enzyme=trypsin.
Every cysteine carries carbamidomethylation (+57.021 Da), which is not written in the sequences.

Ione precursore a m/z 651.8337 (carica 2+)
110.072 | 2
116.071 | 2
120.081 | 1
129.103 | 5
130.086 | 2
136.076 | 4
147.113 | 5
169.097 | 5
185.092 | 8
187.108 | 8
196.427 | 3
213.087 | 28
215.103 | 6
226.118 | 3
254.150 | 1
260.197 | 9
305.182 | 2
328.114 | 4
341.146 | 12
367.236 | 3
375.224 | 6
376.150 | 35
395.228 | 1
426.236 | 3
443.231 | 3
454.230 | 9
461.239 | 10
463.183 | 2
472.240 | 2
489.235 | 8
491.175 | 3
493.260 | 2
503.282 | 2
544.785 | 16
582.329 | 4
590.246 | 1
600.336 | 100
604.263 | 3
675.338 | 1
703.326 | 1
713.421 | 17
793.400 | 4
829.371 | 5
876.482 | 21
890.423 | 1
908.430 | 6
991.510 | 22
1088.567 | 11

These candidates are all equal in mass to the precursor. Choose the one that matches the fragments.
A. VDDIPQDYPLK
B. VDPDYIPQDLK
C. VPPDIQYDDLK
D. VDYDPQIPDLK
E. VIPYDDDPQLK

B
Matched b and y ions per candidate: 5 for A, 13 for B, 3 for C, 8 for D and 4 for E.

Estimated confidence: 0.99
Ion assignments: 129.103 = y1-H2O; 130.086 = y1-NH3; 136.076 = Y immonium; 147.113 = y1; 185.092 = internal-DP-CO; 187.108 = a2; 213.087 = internal-DP; 215.103 = b2; 226.118 = internal-PQ; 260.197 = y2; 328.114 = internal-DPD; 341.146 = internal-PQD; 375.224 = y3; 376.150 = internal-PDY; 454.230 = internal-IPQD; 489.235 = internal-PDYI; 491.175 = internal-DPDY; 503.282 = y4; 544.785 = y9++; 582.329 = y5-H2O; 590.246 = b5; 600.336 = y5; 675.338 = a6; 703.326 = b6; 713.421 = y6; 876.482 = y7; 991.510 = y8; 1088.567 = y9